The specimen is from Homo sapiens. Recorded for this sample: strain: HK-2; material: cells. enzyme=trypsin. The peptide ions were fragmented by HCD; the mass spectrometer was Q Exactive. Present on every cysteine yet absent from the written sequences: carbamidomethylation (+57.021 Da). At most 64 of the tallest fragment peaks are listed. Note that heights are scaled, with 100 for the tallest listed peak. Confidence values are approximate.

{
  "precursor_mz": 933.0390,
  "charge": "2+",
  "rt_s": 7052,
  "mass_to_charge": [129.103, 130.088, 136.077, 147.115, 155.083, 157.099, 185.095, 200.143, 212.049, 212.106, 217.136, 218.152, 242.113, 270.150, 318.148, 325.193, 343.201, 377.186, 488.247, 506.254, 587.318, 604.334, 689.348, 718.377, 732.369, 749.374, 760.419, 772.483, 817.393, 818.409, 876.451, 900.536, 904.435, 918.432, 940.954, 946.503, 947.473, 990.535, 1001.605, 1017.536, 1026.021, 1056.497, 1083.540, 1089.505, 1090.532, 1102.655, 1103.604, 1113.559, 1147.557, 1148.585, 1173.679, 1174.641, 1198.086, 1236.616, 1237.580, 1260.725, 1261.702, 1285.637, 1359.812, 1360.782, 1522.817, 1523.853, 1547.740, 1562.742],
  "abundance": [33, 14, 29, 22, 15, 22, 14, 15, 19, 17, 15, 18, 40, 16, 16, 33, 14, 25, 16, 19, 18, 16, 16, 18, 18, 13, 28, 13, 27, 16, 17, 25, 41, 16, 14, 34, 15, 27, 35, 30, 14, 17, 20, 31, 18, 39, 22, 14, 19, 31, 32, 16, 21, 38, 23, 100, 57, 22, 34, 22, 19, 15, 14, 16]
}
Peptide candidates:
- LGTAYVSATTGAVATALGLK (confidence 90%)
PTMs: none
Chemical formula: C83H141N21O27
Theoretical neutral mass: 1864.0306 Da
Explained intensity: 32%
Cleavages seen: 9 of 19
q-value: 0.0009
Protein: Sideroflexin-3 (SFXN3, Q9BWM7)
Residues: 146-165
Taxon: Homo sapiens
Observed mass: 1864.063 Da
Peptide ends: one end was not made by the enzyme
Residues the ladder does not order: L1-A4, G11-A12, V13-L19
What each peak is: 129.103 [y1-H2O]; 130.088 [y1-NH3]; 136.077 [imm(Y)]; 147.115 [y1]; 325.193 [b4-H2O]; 343.201 [b4]; 488.247 [b5-H2O]; 506.254 [b5]; 587.318 [b6-H2O]; 772.483 [y8]; 900.536 [y10]; 947.473 [b10-H2O]; 1001.605 [y11]; 1102.655 [y12]; 1173.679 [y13]; 1260.725 [y14]; 1522.817 [y16]